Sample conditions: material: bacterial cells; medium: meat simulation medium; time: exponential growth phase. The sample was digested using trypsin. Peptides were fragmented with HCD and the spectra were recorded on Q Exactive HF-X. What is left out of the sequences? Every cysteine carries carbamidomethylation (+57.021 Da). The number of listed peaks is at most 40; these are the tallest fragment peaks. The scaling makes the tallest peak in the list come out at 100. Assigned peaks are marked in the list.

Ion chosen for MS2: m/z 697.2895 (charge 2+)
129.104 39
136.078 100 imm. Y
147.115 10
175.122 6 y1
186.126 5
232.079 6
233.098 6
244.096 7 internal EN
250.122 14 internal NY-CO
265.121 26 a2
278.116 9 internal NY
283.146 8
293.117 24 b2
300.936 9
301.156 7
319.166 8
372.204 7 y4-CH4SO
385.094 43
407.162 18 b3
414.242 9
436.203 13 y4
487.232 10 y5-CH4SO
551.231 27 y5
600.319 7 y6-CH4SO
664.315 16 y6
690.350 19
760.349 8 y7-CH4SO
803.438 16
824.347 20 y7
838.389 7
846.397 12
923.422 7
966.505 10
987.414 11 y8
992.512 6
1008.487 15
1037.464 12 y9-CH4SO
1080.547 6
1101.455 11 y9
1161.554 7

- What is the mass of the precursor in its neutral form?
  Using (m/z − 1.00728) × 2, the mass is 1392.564 Da.

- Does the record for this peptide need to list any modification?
  Yes, modified as follows: deamidation on N7 and oxidation on M10.

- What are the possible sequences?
  YENYCLN[+0.9840]GGM[+15.9949]R (0.99)

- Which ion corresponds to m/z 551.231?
  m/z 551.231 = y5; the last 5 residues (NGGMR), charge 1+.

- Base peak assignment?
  m/z 136.078 represents imm. Y, namely the immonium ion of tyrosine.

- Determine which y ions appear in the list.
  y1, y4, y5, y6, y7, y8 and y9.